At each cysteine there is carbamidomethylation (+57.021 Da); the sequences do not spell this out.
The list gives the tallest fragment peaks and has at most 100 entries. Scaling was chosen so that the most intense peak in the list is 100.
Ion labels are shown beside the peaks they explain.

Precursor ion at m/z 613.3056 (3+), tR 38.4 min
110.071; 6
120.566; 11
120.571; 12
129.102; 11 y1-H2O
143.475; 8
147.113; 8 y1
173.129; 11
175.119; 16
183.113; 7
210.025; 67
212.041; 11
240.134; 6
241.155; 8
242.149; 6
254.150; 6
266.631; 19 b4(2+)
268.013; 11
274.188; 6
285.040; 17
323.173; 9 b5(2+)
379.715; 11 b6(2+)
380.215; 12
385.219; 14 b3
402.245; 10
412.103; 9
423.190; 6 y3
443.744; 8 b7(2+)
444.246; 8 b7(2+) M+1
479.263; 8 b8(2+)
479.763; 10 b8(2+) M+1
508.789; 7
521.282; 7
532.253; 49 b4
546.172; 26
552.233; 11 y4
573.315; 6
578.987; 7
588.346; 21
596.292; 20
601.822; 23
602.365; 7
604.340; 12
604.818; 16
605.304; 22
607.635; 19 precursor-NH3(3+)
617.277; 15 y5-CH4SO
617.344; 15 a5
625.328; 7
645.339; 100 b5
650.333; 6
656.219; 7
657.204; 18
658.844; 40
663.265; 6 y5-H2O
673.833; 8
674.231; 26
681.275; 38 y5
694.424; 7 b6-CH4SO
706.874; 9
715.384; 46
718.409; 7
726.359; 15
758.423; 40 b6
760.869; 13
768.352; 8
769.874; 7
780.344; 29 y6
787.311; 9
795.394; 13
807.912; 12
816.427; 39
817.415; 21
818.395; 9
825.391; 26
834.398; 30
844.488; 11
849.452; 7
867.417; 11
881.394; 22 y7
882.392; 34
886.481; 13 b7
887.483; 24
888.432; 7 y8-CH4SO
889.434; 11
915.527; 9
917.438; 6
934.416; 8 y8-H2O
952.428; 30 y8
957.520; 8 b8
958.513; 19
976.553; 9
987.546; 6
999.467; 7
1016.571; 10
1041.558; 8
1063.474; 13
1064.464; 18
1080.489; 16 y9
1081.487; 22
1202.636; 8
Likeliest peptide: REVM(ox)LLQATVEEM(ox)EK
Reliability: firm
Also possible: none close
Modified residues: oxidation on M4 and oxidation on M13 | Precursor error: -0.6 ppm | Share of listed intensity explained: 35% | Bonds covered: 11 of 14 | Protein match: Mitotic chromosome and X-chromosome-associated protein mix-1 (mix-1, Q09591) | Taxon: Caenorhabditis elegans | Precursor neutral mass: 1836.895 Da | Residues the ladder does not order: R1-V3, M13-E14

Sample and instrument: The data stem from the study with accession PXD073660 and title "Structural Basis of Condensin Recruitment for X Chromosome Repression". Taxon: Caenorhabditis elegans. Sample conditions: treatment: BS3 cross-linking; dose: 0.5 mM BS3; extract: in-gel trypsin digest of cross-linked bands. Digestion was done with trypsin. Source instrument: Orbitrap Ascend.